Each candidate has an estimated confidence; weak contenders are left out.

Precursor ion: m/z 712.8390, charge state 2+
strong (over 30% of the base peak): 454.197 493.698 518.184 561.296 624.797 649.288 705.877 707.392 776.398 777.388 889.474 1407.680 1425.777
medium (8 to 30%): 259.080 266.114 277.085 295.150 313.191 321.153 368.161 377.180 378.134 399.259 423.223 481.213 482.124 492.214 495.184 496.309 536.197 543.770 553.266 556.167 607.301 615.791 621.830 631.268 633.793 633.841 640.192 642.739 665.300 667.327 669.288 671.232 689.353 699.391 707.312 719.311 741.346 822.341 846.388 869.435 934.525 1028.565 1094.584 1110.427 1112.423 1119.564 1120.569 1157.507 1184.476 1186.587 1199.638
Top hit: SAM[Oxidation]ETLSQSLDAR, 99%
Modified residues: oxidation on M3; Monoisotopic mass: 1423.6613 Da; Mass error: +1.5 ppm; Matched intensity: 31%; Bond coverage: 6 of 12; Species: Caulobacter vibrioides; Observed mass: 1423.663 Da
Matched peaks:
* 378.134 = int M[Oxidation]ET
* 518.184 = b(5)-H2O
* 536.197 = b(5)
* 561.296 = y(5)
* 624.797 = y(11)-H2O++
* 631.268 = b(6)-H2O
* 633.793 = y(11)++
* 649.288 = b(6)
* 689.353 = y(6)
* 776.398 = y(7)
* 889.474 = y(8)
* 1119.564 = y(10)

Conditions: Sample organism: Caulobacter vibrioides NA1000. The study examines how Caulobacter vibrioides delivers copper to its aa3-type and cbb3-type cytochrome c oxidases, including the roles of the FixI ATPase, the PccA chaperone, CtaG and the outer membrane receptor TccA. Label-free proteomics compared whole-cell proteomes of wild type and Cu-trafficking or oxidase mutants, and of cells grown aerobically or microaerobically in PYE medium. Sample details: strain: NA1000; material: whole cells. Protease for the digest: trypsin. Instrument = timsTOF Pro.